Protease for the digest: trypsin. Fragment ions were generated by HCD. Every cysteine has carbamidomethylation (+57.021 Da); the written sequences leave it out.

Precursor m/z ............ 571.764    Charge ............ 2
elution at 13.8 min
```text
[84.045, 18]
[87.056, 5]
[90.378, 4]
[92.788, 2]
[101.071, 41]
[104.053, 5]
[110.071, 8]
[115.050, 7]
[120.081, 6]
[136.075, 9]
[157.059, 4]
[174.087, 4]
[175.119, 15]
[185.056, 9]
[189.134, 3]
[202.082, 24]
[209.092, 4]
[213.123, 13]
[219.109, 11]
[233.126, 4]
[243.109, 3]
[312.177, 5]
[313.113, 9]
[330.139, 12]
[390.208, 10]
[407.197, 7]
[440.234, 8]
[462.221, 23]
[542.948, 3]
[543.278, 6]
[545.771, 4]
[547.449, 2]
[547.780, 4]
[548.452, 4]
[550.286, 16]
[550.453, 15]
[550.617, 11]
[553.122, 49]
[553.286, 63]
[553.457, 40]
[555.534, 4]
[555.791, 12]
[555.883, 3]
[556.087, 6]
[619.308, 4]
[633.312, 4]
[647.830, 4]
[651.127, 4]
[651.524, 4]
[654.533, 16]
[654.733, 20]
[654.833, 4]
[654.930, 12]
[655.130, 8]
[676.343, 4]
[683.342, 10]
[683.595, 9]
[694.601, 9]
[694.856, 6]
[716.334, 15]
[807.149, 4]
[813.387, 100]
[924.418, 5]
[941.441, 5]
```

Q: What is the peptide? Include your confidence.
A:
* SNQPYYNSR[Methyl], 99%

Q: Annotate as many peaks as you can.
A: 84.045 -> imm. Q-NH3 | 87.056 -> imm. N | 101.071 -> imm. Q | 136.075 -> imm. Y | 174.087 -> a2 | 185.056 -> b2-NH3 | 189.134 -> y1 | 202.082 -> b2 | 313.113 -> b3-NH3 | 330.139 -> b3 | 390.208 -> y3 | 407.197 -> y6++ | 462.221 -> y7-H2O++ | 716.334 -> y5 | 813.387 -> y6 | 924.418 -> y7-NH3 | 941.441 -> y7

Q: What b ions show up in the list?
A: b2 and b3.

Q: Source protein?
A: Caprin-1 (CAPRIN1, Q14444), residues 600 to 608.

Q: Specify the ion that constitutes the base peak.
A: m/z 813.387 is y6: the last 6 residues (PYYNSR), charge 1+.